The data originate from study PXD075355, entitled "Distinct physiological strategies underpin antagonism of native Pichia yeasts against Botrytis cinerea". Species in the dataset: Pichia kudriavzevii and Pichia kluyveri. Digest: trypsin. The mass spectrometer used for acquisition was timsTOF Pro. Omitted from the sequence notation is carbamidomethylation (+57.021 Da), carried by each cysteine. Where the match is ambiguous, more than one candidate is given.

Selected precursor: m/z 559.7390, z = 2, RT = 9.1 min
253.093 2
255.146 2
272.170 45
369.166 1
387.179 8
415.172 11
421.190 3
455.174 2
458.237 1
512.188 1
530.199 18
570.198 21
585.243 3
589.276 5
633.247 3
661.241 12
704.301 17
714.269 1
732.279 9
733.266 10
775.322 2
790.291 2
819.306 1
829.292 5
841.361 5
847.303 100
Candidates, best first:
1) GGYHDMADPR (0.99)
PTMs: none
Formula: C46H67N15O16S
Calculated mass: 1117.4611 Da
Precursor mass error: +2.1 ppm
Matched intensity: 87%
Bonds covered: 6 of 9
Stretches of unproven order: G1-Y3, P9-R10
Assignments: 847.30 b8, 272.17 y2, 530.20 b5, 704.30 y6, 661.24 b6, 415.17 b4, 732.28 b7, 387.18 a4, 841.36 y7, 589.28 y5, 829.29 b8-H2O, 633.25 a6, 421.19 y7^2, 255.15 y2-NH3, 455.17 internal HDMA, 253.09 internal HD, 714.27 b7-H2O, 458.24 y4, 512.19 b5-H2O, 819.31 a8